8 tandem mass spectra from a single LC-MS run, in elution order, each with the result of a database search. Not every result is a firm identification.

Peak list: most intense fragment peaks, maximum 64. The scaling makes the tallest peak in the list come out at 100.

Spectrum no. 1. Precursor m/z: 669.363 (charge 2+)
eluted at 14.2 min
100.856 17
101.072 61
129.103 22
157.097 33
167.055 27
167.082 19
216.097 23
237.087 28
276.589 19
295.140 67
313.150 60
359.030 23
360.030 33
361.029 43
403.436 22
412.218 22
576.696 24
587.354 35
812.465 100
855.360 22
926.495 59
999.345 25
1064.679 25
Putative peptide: PSQVNPQGGVVQK (probable, 90%)
Matched intensity: 62%; Measured neutral mass: 1336.711 Da; Order not shown by the fragments: P1-Q3, P6-Q7, G8-K13
Annotated peaks:
y8: 812.465
b3-H2O: 295.140
Imm-Q: 101.072
b3: 313.150
y9: 926.495
y6: 587.354
a2: 157.097
internal-SQ: 216.097
b4: 412.218
y1-H2O: 129.103
b2-H2O: 167.082

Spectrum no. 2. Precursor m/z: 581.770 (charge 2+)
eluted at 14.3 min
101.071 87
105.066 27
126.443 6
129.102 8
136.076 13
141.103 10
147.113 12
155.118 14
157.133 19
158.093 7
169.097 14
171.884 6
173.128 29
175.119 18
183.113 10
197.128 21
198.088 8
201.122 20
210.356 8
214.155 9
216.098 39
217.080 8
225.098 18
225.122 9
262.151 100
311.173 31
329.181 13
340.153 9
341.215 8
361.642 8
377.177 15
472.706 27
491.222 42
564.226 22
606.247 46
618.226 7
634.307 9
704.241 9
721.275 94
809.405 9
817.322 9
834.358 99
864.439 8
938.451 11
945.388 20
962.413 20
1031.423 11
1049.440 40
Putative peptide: LSQLDDNDSR (confident, 99%)
Matched intensity: 72%; Measured neutral mass: 1161.525 Da; Order not shown by the fragments: none
Annotated peaks:
y2: 262.151
y7: 834.358
y6: 721.275
Imm-Q: 101.071
y5: 606.247
y4: 491.222
y9: 1049.440
internal-SQ: 216.098
b3-H2O: 311.173
a2: 173.128
y8-H2O++: 472.706
y8: 962.413
y8-NH3: 945.388
b2: 201.122
y1: 175.119
y3: 377.177
b3: 329.181
b2-H2O: 183.113
y7-NH3: 817.322
y6-NH3: 704.241
internal-SQ-H2O: 198.088
y1-NH3: 158.093

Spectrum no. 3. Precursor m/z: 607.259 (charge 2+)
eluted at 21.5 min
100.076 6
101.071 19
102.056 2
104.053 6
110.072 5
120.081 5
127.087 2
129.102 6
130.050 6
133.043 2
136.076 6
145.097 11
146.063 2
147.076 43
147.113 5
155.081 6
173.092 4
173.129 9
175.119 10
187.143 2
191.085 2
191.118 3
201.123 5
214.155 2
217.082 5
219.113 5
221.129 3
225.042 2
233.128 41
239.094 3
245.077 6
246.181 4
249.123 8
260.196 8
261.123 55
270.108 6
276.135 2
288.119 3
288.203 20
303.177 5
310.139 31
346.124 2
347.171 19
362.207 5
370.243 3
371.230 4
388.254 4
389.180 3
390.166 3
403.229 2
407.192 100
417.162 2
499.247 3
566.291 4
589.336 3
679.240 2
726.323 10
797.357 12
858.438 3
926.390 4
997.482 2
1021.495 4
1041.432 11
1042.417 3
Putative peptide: ATDEAC[Carbamidomethyl]YDIR (confident, 99%)
Matched intensity: 19%; Measured neutral mass: 1212.503 Da; Order not shown by the fragments: A1-T2
Annotated peaks:
y2: 288.203
y6: 797.357
a2: 145.097
y8: 1041.432
y1: 175.119
y5: 726.323
b2-H2O: 155.081
Imm-Y: 136.076
b3-H2O: 270.108
y4: 566.291
b2: 173.092
b3: 288.119
y3: 403.229
Imm-E: 102.056
Imm-C(cam): 133.043
b4: 417.162

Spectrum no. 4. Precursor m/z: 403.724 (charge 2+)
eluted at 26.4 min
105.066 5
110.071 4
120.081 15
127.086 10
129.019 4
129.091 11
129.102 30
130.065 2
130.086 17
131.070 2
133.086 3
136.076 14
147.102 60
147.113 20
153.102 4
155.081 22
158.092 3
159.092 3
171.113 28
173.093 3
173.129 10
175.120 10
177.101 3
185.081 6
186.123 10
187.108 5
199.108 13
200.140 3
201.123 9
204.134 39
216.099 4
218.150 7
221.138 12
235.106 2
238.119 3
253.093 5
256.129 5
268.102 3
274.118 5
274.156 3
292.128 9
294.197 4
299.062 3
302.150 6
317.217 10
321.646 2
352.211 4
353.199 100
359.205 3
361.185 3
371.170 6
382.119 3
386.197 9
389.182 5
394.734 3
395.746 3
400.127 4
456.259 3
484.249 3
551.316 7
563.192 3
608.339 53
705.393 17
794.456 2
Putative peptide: TPGFSIGK (confident, 99%)
Matched intensity: 66%; Measured neutral mass: 805.433 Da; Order not shown by the fragments: F4-S5
Annotated peaks:
y7++: 353.199
y6: 608.339
y2: 204.134
y1-H2O: 129.102
a2: 171.113
internal-PG: 155.081
y1: 147.113
y7: 705.393
y1-NH3: 130.086
Imm-F: 120.081
b2: 199.108
internal-SI-CO: 173.129
y2-H2O: 186.123
internal-PG-CO: 127.086
y3: 317.217
internal-GFS: 292.128
internal-SI: 201.123
y5: 551.316
internal-PGF: 302.150
y2-NH3: 187.108
b3: 256.129
internal-GFS-H2O: 274.118
internal-PGFS: 389.182
b3-H2O: 238.119
internal-FS: 235.106

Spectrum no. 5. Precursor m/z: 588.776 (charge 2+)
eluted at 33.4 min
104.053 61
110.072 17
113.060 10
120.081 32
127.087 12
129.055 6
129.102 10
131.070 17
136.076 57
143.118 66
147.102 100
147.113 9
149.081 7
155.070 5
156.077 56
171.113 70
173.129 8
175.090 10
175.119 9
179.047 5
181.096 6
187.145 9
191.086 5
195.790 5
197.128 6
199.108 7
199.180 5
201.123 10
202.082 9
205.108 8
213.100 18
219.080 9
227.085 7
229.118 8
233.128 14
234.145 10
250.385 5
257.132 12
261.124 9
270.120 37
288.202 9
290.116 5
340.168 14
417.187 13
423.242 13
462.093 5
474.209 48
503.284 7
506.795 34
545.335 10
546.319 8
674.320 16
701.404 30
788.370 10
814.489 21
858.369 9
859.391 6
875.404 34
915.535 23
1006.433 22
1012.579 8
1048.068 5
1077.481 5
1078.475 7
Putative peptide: VAMSNSLGFGGH (confident, 99%)
Matched intensity: 50%; Measured neutral mass: 1175.537 Da; Order not shown by the fragments: S6-L7
Annotated peaks:
b2: 171.113
a2: 143.118
Imm-M: 104.053
y1: 156.077
y5: 474.209
y3: 270.120
y9: 875.404
Imm-F: 120.081
y10: 1006.433
y2: 213.100
Imm-H: 110.072
y7: 674.320
y4: 417.187
internal-SL: 201.123
y8: 788.370
internal-MS: 219.080
y9-NH3: 858.369
internal-SN: 202.082
internal-SL-CO: 173.129
internal-MS-CO: 191.086
internal-AMS: 290.116
y11: 1077.481

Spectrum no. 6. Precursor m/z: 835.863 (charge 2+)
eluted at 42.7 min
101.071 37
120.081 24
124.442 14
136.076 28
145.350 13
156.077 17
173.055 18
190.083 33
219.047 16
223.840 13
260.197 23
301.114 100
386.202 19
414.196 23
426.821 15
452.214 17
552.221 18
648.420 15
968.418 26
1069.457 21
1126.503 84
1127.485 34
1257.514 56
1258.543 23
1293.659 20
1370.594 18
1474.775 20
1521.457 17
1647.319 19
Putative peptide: N[Deamidated]GQLMGTFSDDEDLK (probable, 95%)
Matched intensity: 57%; Measured neutral mass: 1669.711 Da; Order not shown by the fragments: N1-G2, F8-D13, L14-K15
Annotated peaks:
b3: 301.114
y10: 1126.503
y11: 1257.514
Imm-Q: 101.071
y8: 968.418
Imm-F: 120.081
b4: 414.196
y2: 260.197
y9: 1069.457
a4: 386.202
y12: 1370.594
b2: 173.055

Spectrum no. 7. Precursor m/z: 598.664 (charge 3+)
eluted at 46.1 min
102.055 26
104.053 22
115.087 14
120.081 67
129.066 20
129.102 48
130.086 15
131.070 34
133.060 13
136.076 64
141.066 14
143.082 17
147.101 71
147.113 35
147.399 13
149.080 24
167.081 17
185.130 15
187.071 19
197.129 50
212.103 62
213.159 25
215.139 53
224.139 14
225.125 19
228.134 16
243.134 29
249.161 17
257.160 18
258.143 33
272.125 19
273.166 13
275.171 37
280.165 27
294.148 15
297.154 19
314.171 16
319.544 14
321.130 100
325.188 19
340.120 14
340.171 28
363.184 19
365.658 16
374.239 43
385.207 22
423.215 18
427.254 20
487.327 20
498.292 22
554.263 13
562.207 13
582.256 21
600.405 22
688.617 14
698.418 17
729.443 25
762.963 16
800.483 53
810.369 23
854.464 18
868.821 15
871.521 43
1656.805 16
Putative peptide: no peptide assigned
Measured neutral mass: 1792.970 Da

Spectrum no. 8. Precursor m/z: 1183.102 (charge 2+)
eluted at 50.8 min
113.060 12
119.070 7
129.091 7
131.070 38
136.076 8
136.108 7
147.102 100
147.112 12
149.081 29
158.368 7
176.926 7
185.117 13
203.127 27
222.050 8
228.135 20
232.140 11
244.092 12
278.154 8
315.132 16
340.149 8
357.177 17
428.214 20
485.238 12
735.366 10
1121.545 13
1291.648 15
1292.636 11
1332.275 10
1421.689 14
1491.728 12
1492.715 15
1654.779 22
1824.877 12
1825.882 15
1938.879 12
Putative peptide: INEAIGIYAEGIASVEGIDTAMK (confident, 99%)
Matched intensity: 34%; Measured neutral mass: 2364.189 Da; Order not shown by the fragments: I1-N2, G6-I7, A9-E10, G11-I12, A13-E16, G17-A21
Annotated peaks:
y16: 1654.779
b2: 228.135
b4: 428.214
b3: 357.177
y18 isotope: 1825.882
y13: 1291.648
y11: 1121.545
y1: 147.112
y15: 1491.728
y18: 1824.877
y7: 735.366
b3-NH3: 340.149
Imm-Y: 136.076
y2: 278.154

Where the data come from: The protein sample was treated with trypsin for digestion. These are HCD spectra acquired on Q Exactive HF.